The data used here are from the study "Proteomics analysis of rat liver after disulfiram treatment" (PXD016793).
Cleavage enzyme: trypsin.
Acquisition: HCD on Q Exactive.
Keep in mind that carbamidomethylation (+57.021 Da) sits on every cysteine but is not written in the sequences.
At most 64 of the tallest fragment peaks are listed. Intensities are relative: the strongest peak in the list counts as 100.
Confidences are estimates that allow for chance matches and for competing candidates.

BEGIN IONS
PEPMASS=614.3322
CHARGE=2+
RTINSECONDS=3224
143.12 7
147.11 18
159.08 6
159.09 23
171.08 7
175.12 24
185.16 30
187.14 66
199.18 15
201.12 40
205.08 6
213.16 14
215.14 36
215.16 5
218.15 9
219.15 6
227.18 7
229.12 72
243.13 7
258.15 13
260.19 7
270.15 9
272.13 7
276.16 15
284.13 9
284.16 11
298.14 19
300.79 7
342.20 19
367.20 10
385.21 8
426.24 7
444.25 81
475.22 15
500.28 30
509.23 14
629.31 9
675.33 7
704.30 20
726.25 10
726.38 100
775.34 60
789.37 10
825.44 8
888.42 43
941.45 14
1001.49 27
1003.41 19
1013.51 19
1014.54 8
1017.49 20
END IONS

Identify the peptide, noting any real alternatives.
TLSTVPPQADAK, near certain, 99%

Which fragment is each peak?
- y1, 147.11
- a2, 187.14
- y2-NH3, 201.12
- b2, 215.14
- y2, 218.15
- b3-H2O, 284.16
- b4-H2O, 385.21
- PPQAD internal, 509.23
- y6, 629.31
- y7, 726.38
- y8, 825.44
- y10, 1013.51

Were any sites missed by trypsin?
Missed cleavages: none.

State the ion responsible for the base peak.
m/z 726.38 is identified as y7, representing the last 7 residues (PPQADAK), charge 1+.

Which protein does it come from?
Acyl-CoA dehydrogenase family member 11 (Acad11, B3DMA2), residues 357 to 368.

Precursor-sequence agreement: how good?
Calculated m/z: 614.3326; error: -0.7 ppm.